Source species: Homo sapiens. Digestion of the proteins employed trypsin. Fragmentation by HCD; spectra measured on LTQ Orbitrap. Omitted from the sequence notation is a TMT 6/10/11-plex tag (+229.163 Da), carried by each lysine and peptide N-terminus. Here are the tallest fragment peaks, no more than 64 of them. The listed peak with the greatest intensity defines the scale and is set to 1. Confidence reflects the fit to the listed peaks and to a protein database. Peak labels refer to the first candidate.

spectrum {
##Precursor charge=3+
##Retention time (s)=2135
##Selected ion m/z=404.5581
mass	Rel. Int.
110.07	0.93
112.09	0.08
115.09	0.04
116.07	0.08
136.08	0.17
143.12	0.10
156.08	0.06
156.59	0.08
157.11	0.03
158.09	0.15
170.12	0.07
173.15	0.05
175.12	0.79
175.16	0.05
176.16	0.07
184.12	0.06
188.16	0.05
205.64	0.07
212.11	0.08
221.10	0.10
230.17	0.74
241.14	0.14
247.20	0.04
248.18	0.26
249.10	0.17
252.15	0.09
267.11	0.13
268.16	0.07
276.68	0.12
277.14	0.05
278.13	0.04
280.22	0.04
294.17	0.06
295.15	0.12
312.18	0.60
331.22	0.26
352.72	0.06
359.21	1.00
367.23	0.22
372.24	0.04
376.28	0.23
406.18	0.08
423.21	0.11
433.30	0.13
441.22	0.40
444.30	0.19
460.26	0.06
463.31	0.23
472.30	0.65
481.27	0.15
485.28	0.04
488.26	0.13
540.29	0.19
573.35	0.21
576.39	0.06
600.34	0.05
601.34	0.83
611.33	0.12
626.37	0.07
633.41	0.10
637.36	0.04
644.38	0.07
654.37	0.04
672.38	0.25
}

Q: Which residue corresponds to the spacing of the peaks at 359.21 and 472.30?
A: The gap is 113.09, which matches leucine or isoleucine (L/I), residue mass 113.08.

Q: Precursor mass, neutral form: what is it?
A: In daltons, 1210.652, from (m/z − 1.00728) × 3.

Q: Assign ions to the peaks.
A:
* 110.07 = imm H
* 112.09 = imm R-NH3
* 156.59 = y2++
* 157.11 = y1-H2O
* 158.09 = y1-NH3
* 175.12 = y1
* 212.11 = y3-H2O++
* 230.17 = cleaved tag
* 249.10 = int EH-H2O
* 267.11 = int EH
* 294.17 = y2-H2O
* 295.15 = y2-NH3
* 312.18 = y2
* 331.22 = a1
* 359.21 = b1
* 423.21 = y3-H2O
* 441.22 = y3
* 444.30 = a2
* 472.30 = b2
* 540.29 = y4
* 573.35 = a3
* 601.34 = b3
* 611.33 = y5
* 644.38 = a4
* 654.37 = b4-H2O
* 672.38 = b4

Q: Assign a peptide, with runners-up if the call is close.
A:
1. ELEAVEHR, probability 99%

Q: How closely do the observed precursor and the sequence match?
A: That is an error of +1.3 ppm, since the calculated m/z is 404.5576.

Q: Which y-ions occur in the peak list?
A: y1, y2, y3, y4 and y5.

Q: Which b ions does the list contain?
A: b1, b2, b3 and b4.

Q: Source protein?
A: Protein DGCR6L (DGCR6L, Q9BY27), residues 122 to 129; the same sequence is also encoded elsewhere (other genes: 1).